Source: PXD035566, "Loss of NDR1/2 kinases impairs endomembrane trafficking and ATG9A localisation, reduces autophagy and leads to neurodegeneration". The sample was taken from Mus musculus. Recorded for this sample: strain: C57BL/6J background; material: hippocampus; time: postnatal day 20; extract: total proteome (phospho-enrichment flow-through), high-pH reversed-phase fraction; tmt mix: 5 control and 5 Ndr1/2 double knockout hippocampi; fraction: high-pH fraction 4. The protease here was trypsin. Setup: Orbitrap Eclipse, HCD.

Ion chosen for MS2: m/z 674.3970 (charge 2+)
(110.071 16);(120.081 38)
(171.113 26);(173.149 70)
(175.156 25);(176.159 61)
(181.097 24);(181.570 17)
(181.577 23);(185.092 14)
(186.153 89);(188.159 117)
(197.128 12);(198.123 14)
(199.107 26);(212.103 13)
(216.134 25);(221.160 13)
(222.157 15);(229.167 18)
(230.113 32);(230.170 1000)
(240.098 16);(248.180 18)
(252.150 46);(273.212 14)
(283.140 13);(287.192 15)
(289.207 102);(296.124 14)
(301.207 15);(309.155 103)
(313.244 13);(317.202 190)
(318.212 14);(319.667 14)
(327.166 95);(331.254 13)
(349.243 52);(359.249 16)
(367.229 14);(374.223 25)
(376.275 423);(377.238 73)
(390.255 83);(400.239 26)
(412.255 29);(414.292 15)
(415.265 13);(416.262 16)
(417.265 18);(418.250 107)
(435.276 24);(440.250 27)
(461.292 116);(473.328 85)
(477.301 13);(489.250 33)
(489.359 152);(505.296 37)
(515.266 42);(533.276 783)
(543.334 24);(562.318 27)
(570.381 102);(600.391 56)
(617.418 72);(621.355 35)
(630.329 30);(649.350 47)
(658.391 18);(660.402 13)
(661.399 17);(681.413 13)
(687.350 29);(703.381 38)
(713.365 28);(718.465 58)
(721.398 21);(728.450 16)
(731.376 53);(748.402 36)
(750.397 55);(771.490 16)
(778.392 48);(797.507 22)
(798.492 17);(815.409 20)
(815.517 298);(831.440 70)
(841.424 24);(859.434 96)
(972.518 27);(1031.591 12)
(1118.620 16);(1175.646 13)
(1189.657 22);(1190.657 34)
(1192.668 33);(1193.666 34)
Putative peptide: (+229.16)-STDPTQIK(+229.16)
P(correct): 99%
Mods: a TMT 6/10/11-plex tag on the N-terminus and a TMT 6/10/11-plex tag on K8; Chemical formula: C53[13C]8H104N12[15N]2O19; Monoisotopic mass: 1346.7811 Da; Precursor mass error: -1.2 ppm; Share of listed intensity explained: 67%; Backbone bonds with an ion: 7 of 7; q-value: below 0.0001; Protein match: AP-3 complex subunit beta-2 (Ap3b2, Q9JME5); Position in protein: 384-391; Taxon: Mus musculus; Precursor neutral mass: 1346.779 Da; Order taken from the database: none
Assignments: 171.11 = internal PT-CO, 181.10 = internal PT-H2O, 199.11 = internal PT, 212.10 = internal TQ-H2O, 230.11 = internal TQ, 230.17 = intact tag, 289.21 = a1, 309.16 = internal PTQ-H2O, 317.20 = b1, 327.17 = internal PTQ, 359.25 = y1-NH3, 376.28 = y1, 390.26 = a2, 400.24 = b2-H2O, 418.25 = b2, 440.25 = internal PTQI, 489.36 = y2, 515.27 = b3-H2O, 533.28 = b3, 600.39 = y3-NH3, 617.42 = y3, 630.33 = b4, 703.38 = a5, 713.37 = b5-H2O, 718.47 = y4, 731.38 = b5, 797.51 = y5-H2O, 798.49 = y5-NH3, 815.52 = y5, 831.44 = a6, 841.42 = b6-H2O, 859.43 = b6, 972.52 = b7, 1031.59 = y7